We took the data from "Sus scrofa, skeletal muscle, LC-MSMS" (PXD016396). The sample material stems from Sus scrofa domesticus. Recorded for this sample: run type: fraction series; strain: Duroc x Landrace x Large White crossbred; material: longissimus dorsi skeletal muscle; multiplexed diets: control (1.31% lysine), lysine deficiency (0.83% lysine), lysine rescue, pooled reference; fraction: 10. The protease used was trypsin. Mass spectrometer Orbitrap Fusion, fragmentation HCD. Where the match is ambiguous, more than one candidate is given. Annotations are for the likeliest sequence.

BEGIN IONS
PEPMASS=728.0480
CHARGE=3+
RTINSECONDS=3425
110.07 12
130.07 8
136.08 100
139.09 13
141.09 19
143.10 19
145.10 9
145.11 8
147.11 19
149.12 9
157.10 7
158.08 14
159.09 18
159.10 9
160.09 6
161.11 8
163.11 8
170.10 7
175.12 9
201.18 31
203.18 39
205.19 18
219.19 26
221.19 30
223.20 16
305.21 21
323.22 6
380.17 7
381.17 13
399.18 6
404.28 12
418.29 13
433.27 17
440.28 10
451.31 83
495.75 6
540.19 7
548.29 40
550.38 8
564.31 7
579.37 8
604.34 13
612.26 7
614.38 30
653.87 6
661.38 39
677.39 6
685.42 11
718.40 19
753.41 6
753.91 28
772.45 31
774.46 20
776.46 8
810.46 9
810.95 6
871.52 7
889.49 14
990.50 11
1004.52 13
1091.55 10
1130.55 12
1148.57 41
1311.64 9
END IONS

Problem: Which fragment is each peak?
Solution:
* 136.08 = imm. Y
* 433.27 = b1
* 451.31 = y1
* 548.29 = b2
* 614.38 = y2
* 661.38 = b3
* 685.42 = y3
* 772.45 = y4
* 774.46 = b4
* 871.52 = y5
* 889.49 = b5
* 1004.52 = b6
* 1091.55 = b7
* 1130.55 = b8-H2O
* 1148.57 = b8
* 1311.64 = b9

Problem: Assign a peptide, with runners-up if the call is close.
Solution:
1. [iTRAQ8plex]-QDILDDSGYVSAYK[iTRAQ8plex] (0.99)

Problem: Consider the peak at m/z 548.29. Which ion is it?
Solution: Assignment for m/z 548.29: b2, i.e. the first 2 residues (QD), charge 1+.

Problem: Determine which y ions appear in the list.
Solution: y1, y2, y3, y4 and y5.

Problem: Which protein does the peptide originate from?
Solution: Tubulin polymerization-promoting protein family member 3 (TPPP3, A0A8D0TL84), residues 174 to 187.

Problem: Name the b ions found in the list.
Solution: b1, b2, b3, b4, b5, b6, b7, b8 and b9.